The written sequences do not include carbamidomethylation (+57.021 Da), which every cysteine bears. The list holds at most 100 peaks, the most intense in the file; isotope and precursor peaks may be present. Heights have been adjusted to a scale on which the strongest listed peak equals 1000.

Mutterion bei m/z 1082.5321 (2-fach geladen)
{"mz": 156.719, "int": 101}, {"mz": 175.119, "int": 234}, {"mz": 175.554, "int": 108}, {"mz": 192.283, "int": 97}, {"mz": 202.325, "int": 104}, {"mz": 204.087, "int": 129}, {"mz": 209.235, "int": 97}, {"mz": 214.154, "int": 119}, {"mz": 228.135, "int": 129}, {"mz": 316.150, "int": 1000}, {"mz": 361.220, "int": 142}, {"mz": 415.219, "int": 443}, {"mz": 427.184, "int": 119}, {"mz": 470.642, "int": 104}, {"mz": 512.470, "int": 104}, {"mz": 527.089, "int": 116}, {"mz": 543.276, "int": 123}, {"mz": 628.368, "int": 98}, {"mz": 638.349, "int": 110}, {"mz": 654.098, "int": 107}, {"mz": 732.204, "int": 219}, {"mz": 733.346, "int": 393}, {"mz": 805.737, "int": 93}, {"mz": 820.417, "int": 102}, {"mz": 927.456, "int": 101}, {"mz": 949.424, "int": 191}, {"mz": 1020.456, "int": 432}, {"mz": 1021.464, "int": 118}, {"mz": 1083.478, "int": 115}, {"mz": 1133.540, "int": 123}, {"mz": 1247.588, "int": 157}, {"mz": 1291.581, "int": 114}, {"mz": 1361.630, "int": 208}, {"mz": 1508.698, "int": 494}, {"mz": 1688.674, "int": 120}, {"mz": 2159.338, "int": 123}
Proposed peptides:
#1 SDLVQLFNNLATDEQDSVR | very strong, 99%
Mods: none; Monoisotopic mass: 2163.0444 Da; Intensity explained: 64%; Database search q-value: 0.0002; Measured neutral mass: 2163.050 Da; Order taken from the database: S1-L3, T12-D13, E14-D16, S17-V18
Assigned peaks: 175.12: y1; 361.22: y3; 733.35: y6; 949.42: y8; 1020.46: y9; 1133.54: y10; 1247.59: y11; 1361.63: y12; 1508.70: y13; 316.15: b3; 415.22: b4; 543.28: b5; 638.35: b6-H2O; 228.14: int. VQ; 1021.46: y9 isotope

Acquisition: Enzyme: trypsin. MS used: Q Exactive.